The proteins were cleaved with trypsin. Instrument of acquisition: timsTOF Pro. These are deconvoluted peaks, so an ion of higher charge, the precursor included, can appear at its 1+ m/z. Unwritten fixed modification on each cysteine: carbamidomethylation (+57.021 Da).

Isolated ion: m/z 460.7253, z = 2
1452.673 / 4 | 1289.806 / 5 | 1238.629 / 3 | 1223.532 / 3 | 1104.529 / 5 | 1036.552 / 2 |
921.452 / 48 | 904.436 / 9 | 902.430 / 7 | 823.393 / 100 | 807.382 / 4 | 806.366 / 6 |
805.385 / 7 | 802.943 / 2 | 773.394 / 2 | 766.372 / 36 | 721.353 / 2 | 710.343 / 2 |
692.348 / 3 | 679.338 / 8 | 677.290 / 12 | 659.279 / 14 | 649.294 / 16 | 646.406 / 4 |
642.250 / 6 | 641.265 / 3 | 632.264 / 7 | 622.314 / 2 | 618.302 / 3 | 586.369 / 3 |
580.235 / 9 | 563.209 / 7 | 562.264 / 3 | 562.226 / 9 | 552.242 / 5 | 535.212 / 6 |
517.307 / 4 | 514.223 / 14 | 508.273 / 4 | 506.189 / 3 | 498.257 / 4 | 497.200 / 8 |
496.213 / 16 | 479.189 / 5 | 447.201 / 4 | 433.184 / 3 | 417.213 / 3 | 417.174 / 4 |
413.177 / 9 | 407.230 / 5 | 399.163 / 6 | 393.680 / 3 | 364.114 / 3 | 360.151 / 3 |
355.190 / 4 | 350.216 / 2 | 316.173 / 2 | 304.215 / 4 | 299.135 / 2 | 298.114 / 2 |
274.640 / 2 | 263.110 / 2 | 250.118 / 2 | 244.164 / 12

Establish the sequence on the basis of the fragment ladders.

Precursor neutral mass is 919.436 Da (m/z 460.7253, charge state 2+).

We read the y series from the C-terminus, starting from water plus a proton (19.018):
y2 244.164: +225.146 = a mass that would fit K + P
y3 407.230: +163.066 = Y
y4 508.273: +101.043 = T
y5 622.314: +114.041 = N
y6 679.338: +57.024 = G
y7 766.372: +87.034 = S
y8 823.393: +57.021 = G
From the last y ion up to MH+: 97.05 = P

In the b series, reading runs from the N-terminus and begins at a proton (1.007):
b 299.135: +298.128 = an open gap
b 413.177: +114.042 = N
b 514.223: +101.046 = T
b 677.290: +163.067 = Y
How far from the last b ion to MH+ minus water? 225.14 = a mass that would fit K + P

Partial sequence: PGSGNTY<gap 225.146>.

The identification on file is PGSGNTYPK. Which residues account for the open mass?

PK weighs 225.148, for the gap of 225.146.
Total: 919.440 Da calculated, 919.436 Da from the precursor.

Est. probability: 0.99
What each peak is: 244.164 is y2, 299.135 is b4, 360.151 is internal-SGNT, 407.230 is y3, 413.177 is b5, 496.213 is b6-18, 497.200 is b6-17, 508.273 is y4, 514.223 is b6, 622.314 is y5, 649.294 is a7, 659.279 is b7-18, 677.290 is b7, 679.338 is y6, 766.372 is y7, 805.385 is y8-18, 806.366 is y8-17, 823.393 is y8